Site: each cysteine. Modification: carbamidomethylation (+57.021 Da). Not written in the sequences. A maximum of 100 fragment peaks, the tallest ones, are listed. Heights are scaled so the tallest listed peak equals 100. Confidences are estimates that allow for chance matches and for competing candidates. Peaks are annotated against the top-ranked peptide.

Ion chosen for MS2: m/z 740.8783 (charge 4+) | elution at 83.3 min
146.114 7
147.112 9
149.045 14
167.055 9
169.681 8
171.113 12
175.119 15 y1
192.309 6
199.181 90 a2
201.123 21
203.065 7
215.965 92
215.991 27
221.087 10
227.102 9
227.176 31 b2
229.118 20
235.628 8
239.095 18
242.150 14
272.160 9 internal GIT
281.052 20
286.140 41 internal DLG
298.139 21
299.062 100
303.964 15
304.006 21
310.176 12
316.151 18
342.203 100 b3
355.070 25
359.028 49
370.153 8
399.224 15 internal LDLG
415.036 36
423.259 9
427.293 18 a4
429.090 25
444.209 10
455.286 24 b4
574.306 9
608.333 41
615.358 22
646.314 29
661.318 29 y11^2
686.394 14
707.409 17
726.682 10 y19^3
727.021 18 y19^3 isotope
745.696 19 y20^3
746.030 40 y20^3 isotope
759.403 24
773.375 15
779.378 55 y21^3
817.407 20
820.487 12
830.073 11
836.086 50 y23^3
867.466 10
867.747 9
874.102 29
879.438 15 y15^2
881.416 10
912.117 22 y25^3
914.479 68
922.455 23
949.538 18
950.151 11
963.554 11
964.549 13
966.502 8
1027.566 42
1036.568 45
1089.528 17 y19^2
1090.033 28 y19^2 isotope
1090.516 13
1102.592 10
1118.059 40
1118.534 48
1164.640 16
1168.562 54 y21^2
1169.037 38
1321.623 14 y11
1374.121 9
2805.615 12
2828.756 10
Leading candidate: LLDLGITGPEGHVLSHPEEVETEAVYR
Confidence in the match: very likely, 90%
Runners-up: n/a
Modified residues: none
Calculated mass: 2959.4927 Da
Mass error: -2.9 ppm
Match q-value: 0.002

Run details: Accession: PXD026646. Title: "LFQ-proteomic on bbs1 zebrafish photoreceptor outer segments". Source species: Danio rerio. Recorded for this sample: material: photoreceptor outer segments (retina); genotype: bbs1 knockout; time: adult, 5 months; extract: sucrose gradient enriched outer segments. Enzyme used for proteolysis: trypsin. Acquisition details: instrument Q Exactive HF, fragmentation HCD.